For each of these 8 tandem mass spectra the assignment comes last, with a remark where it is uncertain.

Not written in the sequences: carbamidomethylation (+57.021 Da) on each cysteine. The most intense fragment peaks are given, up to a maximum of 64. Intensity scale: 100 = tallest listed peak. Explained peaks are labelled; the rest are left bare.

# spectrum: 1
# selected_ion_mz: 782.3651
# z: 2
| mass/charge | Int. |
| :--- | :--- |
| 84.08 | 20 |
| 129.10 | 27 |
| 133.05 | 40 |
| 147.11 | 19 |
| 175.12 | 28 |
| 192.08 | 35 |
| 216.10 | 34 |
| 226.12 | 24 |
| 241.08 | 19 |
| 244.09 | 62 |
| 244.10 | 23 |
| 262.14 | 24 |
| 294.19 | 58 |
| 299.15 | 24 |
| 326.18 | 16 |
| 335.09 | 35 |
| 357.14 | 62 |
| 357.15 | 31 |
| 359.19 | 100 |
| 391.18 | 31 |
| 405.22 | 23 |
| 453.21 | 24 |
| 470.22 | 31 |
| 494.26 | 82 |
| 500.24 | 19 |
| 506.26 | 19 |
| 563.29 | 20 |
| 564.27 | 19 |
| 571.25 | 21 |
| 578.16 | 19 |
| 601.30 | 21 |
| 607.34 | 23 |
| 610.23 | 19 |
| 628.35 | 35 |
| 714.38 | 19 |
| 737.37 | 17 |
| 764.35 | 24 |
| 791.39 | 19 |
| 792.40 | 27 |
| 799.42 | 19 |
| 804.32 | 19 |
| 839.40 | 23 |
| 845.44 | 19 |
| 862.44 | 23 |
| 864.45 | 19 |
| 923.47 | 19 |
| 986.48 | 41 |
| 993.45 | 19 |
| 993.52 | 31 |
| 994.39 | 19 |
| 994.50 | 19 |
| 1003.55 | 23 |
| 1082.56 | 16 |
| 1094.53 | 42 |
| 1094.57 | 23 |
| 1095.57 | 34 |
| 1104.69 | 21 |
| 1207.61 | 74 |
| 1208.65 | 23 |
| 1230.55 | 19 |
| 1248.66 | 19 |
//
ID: no confident match
Observed mass: 1562.716 Da

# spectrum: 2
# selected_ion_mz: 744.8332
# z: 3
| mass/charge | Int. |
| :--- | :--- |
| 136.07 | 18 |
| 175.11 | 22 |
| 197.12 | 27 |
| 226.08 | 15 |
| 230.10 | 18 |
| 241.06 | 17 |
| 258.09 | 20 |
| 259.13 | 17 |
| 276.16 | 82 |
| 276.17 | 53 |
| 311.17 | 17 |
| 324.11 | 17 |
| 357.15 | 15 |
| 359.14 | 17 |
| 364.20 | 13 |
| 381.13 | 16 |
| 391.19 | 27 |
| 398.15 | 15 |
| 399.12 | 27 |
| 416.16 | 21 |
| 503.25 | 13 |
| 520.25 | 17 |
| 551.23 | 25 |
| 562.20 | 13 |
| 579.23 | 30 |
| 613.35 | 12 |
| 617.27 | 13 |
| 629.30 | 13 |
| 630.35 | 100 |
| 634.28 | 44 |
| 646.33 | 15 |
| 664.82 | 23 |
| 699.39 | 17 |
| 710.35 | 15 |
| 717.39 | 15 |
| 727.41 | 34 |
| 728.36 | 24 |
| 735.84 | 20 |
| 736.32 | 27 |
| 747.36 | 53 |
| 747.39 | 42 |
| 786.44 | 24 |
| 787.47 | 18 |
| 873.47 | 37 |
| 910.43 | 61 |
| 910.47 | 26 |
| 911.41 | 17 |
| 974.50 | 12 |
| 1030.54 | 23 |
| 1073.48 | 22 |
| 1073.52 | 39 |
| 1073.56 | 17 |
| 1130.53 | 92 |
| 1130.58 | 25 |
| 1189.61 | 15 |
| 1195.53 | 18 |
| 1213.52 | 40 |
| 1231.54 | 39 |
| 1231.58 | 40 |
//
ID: unknown
Observed mass: 2231.478 Da

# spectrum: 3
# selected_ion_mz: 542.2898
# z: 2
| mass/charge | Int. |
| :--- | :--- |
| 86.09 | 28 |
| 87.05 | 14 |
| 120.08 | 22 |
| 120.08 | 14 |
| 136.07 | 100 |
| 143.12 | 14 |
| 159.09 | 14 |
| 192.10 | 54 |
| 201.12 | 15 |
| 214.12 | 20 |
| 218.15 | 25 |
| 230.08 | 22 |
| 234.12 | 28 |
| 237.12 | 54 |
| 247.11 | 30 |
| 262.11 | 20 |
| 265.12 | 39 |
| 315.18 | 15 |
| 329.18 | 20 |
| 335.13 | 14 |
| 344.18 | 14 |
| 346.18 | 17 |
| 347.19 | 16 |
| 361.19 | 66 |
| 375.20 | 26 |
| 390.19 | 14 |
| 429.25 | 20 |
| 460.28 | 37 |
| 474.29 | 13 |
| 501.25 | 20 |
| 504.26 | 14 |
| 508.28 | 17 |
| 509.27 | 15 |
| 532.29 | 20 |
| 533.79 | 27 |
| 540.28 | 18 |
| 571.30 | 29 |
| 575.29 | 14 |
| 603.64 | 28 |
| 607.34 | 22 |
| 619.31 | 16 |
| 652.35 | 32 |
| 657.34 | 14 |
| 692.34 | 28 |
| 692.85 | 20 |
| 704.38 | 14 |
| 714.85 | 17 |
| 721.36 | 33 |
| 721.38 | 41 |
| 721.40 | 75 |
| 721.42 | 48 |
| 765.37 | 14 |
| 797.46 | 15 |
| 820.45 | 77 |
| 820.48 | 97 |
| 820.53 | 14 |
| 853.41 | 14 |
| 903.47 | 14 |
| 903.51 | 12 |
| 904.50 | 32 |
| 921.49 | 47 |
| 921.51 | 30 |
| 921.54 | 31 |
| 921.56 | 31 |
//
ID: none found
Observed mass: 1082.565 Da

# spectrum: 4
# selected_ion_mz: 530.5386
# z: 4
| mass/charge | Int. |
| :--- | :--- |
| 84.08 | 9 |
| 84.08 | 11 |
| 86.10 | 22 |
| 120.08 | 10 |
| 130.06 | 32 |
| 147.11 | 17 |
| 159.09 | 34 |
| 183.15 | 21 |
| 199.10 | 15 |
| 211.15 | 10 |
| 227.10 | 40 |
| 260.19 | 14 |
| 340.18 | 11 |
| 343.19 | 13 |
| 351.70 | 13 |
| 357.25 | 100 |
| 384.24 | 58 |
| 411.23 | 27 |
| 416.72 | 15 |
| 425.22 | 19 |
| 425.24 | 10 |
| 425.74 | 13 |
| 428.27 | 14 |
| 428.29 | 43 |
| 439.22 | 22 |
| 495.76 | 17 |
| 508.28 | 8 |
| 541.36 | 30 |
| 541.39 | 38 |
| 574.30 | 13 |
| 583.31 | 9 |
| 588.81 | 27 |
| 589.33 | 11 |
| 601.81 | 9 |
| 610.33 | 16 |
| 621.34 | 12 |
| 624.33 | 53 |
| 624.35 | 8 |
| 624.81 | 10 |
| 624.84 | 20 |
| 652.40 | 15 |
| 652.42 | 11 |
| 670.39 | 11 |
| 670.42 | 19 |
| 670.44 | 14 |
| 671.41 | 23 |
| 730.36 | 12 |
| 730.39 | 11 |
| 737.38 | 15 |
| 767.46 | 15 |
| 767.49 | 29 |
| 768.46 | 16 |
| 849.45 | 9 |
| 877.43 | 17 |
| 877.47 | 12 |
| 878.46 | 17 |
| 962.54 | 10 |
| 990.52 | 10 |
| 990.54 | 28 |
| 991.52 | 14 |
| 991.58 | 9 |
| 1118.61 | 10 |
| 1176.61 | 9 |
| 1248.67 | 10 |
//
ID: no reliable match
Observed mass: 2118.125 Da

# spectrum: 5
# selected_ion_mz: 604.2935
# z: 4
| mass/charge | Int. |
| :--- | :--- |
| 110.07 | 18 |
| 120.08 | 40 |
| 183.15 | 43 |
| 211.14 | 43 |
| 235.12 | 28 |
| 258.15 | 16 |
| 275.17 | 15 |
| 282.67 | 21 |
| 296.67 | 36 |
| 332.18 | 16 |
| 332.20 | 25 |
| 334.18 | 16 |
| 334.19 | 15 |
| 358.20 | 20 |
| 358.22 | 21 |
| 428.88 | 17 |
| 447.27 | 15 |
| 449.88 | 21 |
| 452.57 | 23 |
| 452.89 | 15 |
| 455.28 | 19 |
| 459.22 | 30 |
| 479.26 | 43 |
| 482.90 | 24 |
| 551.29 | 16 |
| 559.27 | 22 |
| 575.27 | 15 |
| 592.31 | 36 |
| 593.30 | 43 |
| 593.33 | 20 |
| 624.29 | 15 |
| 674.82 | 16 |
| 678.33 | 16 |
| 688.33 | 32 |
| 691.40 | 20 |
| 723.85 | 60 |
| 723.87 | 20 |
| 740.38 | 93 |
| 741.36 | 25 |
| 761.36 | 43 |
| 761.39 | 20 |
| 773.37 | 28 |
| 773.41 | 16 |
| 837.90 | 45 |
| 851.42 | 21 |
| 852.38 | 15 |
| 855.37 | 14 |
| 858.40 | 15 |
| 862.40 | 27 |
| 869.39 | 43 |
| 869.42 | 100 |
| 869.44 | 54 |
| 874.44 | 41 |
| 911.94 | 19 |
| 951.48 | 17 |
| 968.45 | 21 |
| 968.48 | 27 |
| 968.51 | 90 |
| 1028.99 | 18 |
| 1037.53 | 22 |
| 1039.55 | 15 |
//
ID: no confident match
Observed mass: 2413.145 Da

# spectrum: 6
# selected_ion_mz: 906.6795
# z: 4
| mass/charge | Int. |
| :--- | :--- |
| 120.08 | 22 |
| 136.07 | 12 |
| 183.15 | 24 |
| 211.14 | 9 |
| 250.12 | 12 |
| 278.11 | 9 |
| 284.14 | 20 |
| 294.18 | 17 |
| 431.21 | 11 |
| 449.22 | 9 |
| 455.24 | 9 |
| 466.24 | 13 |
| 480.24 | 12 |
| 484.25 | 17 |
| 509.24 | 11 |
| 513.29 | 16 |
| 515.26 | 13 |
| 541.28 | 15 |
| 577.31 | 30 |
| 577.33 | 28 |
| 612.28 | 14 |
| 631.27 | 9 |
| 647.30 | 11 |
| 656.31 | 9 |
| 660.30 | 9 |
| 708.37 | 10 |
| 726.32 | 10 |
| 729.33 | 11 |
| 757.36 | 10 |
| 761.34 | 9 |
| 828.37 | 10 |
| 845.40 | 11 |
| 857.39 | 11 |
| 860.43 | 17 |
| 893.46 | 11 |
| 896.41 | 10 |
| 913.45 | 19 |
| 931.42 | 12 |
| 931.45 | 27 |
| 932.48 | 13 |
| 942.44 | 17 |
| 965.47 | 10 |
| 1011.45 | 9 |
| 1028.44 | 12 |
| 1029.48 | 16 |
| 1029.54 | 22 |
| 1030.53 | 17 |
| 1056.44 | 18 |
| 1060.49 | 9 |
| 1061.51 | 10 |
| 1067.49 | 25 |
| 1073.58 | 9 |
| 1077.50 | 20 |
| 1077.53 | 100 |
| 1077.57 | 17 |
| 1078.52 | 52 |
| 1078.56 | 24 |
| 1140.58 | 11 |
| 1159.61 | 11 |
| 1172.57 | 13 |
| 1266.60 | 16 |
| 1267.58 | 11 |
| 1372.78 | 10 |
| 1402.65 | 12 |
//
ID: unidentified
Observed mass: 3622.689 Da

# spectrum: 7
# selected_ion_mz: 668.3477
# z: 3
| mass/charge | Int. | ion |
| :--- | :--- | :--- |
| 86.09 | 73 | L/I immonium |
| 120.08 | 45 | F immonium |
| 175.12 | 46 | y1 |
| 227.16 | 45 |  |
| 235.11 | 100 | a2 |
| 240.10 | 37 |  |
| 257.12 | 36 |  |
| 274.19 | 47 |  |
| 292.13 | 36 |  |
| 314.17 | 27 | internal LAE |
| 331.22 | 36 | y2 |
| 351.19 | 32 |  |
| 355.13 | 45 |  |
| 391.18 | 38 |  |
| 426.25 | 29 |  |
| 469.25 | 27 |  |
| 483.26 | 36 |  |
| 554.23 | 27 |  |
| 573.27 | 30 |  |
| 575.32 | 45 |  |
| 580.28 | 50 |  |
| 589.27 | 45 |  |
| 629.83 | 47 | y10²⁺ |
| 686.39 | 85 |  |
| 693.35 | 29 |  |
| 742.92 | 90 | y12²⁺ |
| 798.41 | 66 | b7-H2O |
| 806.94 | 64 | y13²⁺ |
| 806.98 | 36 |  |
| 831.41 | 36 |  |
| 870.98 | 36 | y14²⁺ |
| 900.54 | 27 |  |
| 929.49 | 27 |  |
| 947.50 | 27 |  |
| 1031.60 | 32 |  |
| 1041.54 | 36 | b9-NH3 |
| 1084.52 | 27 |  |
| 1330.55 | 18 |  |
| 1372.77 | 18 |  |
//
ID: DFQQLLAELEQEVERR
Match confidence: 0.90
Elemental formula: C86H139N25O30 | Theoretical neutral mass: 2002.0120 Da | Matched intensity: 41% | Species: Homo sapiens | Observed mass: 2002.021 Da

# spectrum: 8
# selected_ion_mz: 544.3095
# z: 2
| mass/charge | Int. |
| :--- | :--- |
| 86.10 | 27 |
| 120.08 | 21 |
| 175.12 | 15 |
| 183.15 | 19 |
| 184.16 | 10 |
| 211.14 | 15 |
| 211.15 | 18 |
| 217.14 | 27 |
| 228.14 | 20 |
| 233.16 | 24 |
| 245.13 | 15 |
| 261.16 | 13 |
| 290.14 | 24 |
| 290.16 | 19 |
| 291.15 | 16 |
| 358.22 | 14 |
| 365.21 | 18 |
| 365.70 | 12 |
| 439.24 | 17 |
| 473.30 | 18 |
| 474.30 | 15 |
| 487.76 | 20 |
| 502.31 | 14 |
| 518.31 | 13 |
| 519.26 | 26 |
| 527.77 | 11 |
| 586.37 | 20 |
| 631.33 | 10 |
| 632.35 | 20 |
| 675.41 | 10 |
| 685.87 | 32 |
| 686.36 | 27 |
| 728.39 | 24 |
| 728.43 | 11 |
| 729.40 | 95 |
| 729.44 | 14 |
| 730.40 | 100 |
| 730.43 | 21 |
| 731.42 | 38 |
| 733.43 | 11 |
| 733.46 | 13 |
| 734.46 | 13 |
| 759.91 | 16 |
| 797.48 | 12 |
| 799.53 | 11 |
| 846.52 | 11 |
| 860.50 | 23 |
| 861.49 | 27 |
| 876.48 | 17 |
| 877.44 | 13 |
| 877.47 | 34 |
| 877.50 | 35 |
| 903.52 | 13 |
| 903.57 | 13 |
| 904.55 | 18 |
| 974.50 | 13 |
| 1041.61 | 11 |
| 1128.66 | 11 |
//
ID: no reliable match
Observed mass: 1086.604 Da

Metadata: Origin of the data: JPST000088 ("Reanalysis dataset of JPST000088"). Species sampled: Homo sapiens. The protein sample was treated with trypsin for digestion. MS/MS acquired on TripleTOF 5600.